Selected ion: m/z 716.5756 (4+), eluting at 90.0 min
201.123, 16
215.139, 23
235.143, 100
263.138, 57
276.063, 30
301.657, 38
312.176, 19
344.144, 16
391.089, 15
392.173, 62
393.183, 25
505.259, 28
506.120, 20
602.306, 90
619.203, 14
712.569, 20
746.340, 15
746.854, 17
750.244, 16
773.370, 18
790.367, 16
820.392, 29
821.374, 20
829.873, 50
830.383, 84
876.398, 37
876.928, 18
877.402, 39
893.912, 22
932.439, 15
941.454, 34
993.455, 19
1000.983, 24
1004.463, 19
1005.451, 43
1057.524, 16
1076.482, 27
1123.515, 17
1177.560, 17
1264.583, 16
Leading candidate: C[Carbamidomethyl]DDDIMLTIKPGEHGSTYGGNPLGC[Carbamidomethyl]R 0.99
Modifications: carbamidomethylation on C1 and carbamidomethylation on C25 | Elemental formula: C118H187N35O42S3 | Precursor mass error: -0.1 ppm | Bonds covered: 14 of 25 | Source protein: Ornithine aminotransferase, mitochondrial (OAT, P04181) | Residues: 306-331 | Observed mass: 2862.273 Da | Order not shown by the fragments: C1-D2, T8-I9, P11-T17, G20-N21, G24-R26
Ions assigned:
- int. LT, 215.139
- b2, 276.063
- y5(2+), 301.657
- int. DDI, 344.144
- b3, 391.089
- y3, 392.173
- y4, 505.259
- b4, 506.120
- y5, 602.306
- b5, 619.203
- b6, 750.244
- y7, 773.370
- y16(2+), 829.873
- y8, 830.383
- b16-H2O(2+), 876.398
- y17(2+), 893.912
- y18-H2O(2+), 941.454
- y9, 993.455
- y19(2+), 1000.983
- y20(2+), 1057.524
- y10-H2O, 1076.482

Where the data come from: Source organism: Homo sapiens. Recorded for this sample: strain: K562; treatment: none (nuclear proteome); extract: nuclear extract, FASP digest; method: label-free, SAX fractionation; fraction: SAX pH 4. Fragmentation by HCD.